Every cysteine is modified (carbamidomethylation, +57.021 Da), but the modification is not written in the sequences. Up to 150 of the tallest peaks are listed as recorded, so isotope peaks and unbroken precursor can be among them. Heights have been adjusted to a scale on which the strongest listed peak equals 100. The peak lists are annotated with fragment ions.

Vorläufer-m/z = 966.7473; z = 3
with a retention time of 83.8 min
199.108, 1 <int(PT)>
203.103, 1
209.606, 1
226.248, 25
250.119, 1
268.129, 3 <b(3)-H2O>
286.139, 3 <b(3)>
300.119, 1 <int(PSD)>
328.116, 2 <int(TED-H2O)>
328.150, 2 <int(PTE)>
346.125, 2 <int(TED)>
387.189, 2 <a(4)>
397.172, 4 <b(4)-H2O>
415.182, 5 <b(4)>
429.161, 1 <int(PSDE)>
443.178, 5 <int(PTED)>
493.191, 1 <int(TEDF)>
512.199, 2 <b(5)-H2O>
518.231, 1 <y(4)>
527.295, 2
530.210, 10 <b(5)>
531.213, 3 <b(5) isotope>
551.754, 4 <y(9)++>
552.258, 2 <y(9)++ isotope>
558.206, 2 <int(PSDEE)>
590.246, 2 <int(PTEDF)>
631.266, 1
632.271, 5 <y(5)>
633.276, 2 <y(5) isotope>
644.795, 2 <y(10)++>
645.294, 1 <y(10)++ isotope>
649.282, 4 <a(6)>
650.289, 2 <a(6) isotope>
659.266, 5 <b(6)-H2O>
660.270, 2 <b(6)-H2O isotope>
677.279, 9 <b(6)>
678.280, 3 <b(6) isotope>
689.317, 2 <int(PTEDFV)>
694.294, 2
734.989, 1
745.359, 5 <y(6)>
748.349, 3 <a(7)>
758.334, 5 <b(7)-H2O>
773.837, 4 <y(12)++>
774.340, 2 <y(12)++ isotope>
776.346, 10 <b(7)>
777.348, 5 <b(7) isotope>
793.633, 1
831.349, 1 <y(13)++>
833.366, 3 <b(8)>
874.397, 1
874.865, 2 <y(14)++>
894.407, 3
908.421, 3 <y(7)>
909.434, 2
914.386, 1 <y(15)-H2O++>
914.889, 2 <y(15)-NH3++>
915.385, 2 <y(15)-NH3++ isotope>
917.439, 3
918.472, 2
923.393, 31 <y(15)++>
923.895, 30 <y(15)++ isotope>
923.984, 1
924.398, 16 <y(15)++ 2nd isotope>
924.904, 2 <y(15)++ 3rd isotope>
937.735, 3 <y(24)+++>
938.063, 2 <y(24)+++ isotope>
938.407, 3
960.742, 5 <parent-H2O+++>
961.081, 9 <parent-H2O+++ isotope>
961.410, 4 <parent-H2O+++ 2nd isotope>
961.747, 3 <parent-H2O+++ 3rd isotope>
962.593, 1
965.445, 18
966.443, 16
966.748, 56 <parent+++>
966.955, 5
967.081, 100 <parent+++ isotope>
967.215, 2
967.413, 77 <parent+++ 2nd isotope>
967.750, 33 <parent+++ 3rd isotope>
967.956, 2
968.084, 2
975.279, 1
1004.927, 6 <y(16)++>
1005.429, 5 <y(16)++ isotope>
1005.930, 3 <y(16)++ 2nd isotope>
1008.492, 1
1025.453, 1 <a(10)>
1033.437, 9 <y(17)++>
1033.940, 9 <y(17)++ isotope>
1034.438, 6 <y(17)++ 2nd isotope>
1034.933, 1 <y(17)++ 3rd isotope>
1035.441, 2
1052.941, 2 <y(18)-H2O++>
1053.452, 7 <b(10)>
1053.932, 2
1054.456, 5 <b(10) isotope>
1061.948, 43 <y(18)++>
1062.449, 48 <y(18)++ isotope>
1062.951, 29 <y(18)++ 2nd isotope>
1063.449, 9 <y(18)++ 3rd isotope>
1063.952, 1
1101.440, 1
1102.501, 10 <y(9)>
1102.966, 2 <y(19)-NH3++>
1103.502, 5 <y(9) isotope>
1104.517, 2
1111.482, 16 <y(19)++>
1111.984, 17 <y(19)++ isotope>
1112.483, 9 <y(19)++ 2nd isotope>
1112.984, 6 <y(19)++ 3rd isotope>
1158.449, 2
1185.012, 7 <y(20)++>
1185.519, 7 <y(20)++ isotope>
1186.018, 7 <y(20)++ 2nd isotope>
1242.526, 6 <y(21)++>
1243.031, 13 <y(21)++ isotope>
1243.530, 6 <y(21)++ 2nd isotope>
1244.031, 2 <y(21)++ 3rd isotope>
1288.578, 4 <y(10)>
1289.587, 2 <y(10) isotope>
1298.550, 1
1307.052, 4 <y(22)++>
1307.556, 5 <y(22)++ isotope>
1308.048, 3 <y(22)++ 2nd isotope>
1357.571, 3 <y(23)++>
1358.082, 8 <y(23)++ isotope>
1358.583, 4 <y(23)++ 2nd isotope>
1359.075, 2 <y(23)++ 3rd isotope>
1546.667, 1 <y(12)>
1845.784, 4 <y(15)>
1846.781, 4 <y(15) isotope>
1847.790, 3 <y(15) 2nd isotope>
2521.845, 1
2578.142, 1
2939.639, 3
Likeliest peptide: SPTEDFVGGYPSDEEWHGYINNNDR
Probability correct: 99%
Theoretical neutral mass: 2897.2165 Da | Precursor error: +1.2 ppm | Intensity explained: 88% | Bonds covered: 19 of 24 | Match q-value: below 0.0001 | Precursor neutral mass: 2897.220 Da

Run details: Sample origin: Arabidopsis thaliana. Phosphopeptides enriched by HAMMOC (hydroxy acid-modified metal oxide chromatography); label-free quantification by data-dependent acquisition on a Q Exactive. Sample details: strain: Col-0; genotype: wild type; material: shoot; treatment: abscisic acid (ABA); dose: 50 µM; time: 90 min; extract: phosphopeptide enrichment (HAMMOC). The sample was digested using trypsin. Instrument and fragmentation method: Q Exactive, HCD.